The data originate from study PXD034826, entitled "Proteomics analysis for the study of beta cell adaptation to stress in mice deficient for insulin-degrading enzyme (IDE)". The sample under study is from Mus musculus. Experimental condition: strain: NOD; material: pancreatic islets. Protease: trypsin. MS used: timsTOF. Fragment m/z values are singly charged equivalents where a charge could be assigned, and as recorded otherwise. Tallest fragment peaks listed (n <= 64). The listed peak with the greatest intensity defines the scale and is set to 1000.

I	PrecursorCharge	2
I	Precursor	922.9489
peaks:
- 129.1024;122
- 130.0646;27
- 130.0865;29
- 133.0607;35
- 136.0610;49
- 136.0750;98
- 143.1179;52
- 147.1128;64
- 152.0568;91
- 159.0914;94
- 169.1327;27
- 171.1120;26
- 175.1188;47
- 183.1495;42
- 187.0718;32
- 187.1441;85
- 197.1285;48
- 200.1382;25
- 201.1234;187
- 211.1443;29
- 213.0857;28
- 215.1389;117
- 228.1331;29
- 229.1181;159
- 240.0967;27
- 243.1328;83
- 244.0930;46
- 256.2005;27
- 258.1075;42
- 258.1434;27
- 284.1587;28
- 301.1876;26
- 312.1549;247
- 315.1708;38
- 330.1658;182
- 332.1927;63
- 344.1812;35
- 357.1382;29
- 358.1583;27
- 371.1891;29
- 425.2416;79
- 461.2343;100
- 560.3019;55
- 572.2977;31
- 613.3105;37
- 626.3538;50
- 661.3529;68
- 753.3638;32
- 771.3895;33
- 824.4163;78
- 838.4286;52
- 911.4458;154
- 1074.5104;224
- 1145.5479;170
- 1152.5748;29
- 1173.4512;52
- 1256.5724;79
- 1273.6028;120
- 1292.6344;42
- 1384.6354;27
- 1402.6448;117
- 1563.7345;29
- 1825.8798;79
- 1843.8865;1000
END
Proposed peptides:
#1 DLTLEQAYSYTVENAK, probability 99%
Chemical formula: C81H125N19O30; Calculated monoisotopic mass: 1843.8840 Da; Mass error: -0.4 ppm; Explained intensity: 58%; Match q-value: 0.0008; From protein: Tryptophan--tRNA ligase, cytoplasmic (Wars1, P32921); Protein positions: 209-224; Taxon: Mus musculus; Measured neutral mass: 1843.883 Da; Residues the ladder does not order: D1-L2, N14-A15
Ions assigned: 129.1024 = y1-H2O, 130.0865 = y1-NH3, 136.0750 = immonium Y, 147.1128 = y1, 187.1441 = LT-CO internal, 197.1285 = LT-H2O internal, 200.1382 = y2-H2O, 201.1234 = a2, 215.1389 = LT internal, 229.1181 = b2, 240.0967 = EQ-H2O internal, 243.1328 = LE internal, 244.0930 = EN internal, 258.1075 = EQ internal, 312.1549 = b3-H2O, 315.1708 = y3-NH3, 330.1658 = b3, 332.1927 = y3, 344.1812 = TLE internal, 371.1891 = LEQ internal, 425.2416 = b4-H2O, 461.2343 = y4, 560.3019 = y5, 572.2977 = b5, 661.3529 = y6, 771.3895 = b7, 824.4163 = y7, 911.4458 = y8, 1074.5104 = y9, 1145.5479 = y10, 1256.5724 = y11-NH3, 1273.6028 = y11, 1384.6354 = y12-H2O, 1402.6448 = y12